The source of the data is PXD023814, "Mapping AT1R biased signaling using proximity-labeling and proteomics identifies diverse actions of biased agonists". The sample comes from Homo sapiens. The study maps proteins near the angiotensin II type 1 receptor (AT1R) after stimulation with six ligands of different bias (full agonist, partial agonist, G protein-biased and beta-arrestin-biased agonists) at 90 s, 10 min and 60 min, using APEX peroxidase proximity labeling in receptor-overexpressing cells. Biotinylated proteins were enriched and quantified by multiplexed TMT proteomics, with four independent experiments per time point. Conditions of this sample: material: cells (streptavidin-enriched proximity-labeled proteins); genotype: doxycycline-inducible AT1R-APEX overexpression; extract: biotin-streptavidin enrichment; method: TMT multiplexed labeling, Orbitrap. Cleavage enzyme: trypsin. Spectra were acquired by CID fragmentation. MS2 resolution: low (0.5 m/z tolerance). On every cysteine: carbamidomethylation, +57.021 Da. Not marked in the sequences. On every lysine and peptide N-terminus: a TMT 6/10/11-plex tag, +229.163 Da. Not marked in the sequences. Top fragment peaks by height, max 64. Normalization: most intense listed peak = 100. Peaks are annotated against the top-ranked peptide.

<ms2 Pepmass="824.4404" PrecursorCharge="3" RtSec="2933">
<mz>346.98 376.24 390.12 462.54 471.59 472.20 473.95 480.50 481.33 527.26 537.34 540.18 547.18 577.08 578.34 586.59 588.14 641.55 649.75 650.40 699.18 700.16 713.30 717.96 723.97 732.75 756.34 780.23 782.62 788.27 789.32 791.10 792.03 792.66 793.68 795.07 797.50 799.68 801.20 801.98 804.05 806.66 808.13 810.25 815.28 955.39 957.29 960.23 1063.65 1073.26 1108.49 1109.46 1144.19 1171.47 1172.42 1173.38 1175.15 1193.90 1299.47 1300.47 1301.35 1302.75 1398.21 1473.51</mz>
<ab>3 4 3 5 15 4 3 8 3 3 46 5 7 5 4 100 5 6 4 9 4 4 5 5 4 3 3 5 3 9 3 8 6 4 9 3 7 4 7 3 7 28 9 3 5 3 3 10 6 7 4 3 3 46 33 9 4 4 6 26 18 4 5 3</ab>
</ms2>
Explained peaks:
- y1 +K, 376.24
- y9, 1171.47
- y10 +Q, 1299.47
- y10++, 650.40
- y12++ +LV, 756.34
- b3 +TES, 547.18
- b8, 960.23
- b9 +L, 1073.26
- b10++ +V, 586.59
- b11 +Q, 1300.47
- b17++, 955.39
- b9++ or y8++, 537.34
- b11 iso1, 1301.35
Potential peptides:
#1 TESPSASALVQPPANTEEGK: firm, 99%
Modifications: only the fixed ones
Elemental formula: C100[13C]8H177N25[15N]2O38
Share of listed intensity explained: 48%
Backbone bonds with an ion: 7 of 19
Source protein: Cordon-bleu protein-like 1 (COBLL1, Q53SF7)
Protein positions: 1004-1023
Precursor neutral mass: 2470.299 Da
Order taken from the database: T1-S3, P4-A8, P12-E17, E18-G19